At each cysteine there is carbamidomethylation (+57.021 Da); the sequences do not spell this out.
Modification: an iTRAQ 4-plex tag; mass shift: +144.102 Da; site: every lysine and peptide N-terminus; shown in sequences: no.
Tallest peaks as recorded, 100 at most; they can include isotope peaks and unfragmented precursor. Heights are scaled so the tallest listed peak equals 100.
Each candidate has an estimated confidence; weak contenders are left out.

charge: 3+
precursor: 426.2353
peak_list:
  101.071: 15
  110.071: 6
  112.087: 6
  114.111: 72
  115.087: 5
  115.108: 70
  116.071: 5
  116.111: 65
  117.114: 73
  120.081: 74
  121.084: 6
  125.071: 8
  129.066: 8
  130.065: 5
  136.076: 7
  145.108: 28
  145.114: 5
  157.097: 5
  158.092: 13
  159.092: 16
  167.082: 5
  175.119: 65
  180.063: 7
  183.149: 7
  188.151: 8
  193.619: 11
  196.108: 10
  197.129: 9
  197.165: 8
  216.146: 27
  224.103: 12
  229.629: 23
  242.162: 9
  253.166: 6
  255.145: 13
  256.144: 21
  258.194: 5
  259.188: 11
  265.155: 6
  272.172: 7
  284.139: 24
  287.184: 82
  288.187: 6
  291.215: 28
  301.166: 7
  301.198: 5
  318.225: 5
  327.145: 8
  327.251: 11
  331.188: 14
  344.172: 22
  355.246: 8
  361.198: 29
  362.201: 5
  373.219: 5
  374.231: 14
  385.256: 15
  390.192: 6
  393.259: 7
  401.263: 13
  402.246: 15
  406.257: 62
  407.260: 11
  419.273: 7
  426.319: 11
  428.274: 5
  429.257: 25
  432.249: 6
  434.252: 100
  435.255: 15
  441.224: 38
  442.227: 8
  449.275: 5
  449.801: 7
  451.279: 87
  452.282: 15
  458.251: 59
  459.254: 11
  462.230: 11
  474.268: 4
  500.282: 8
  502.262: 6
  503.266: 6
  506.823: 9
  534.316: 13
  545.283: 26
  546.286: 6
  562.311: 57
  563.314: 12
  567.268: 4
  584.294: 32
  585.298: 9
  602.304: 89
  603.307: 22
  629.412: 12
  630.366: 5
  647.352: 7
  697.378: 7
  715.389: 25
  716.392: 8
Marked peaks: 175.119 (y1 +R), 361.198 (y2 +W), 458.251 (y3 +P), 229.629 (y3 2+), 545.283 (y4 +S), 602.304 (y5 +G), 715.389 (y6 +L), 216.146 (b1 +A), 287.184 (b2 +A), 434.252 (b3 +F), 562.311 (b4 +Q), 158.092 (y1-NH3), 344.172 (y2-NH3), 441.224 (y3-NH3), 584.294 (y5-H2O), 697.378 (y6-H2O), 188.151 (a1), 259.188 (a2), 406.257 (a3), 534.316 (a4), 256.144 (internal-PW-CO), 284.139 (internal-PW), 101.071 (Q immonium), 112.087 (R-NH3 immonium), 120.081 (F immonium), 159.092 (W immonium), 145.108 (tag ion), 114.111 (reporter), 115.108 (reporter), 116.111 (reporter), 117.114 (reporter), 121.084 (F immonium iso1), 288.187 (b2 iso1), 362.201 (y2 iso1), 407.260 (a3 iso1), 435.255 (b3 iso1), 442.227 (y3-NH3 iso1), 459.254 (y3 iso1), 546.286 (y4 iso1), 563.314 (b4 iso1), 585.298 (y5-H2O iso1), 603.307 (y5 iso1), 716.392 (y6 iso1)
Peptide candidates:
1. AAFQLGSPWR - 99%
Monoisotopic mass: 1275.6846 Da
Matched intensity: 71%
Species: Mus musculus

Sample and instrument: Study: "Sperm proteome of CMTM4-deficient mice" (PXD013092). Derived from Mus musculus. Recorded for this sample: material: sperm; itraq mix: Cmtm4 knockout and wild type. Proteins were subjected to digestion with trypsin. Data were collected on Q Exactive.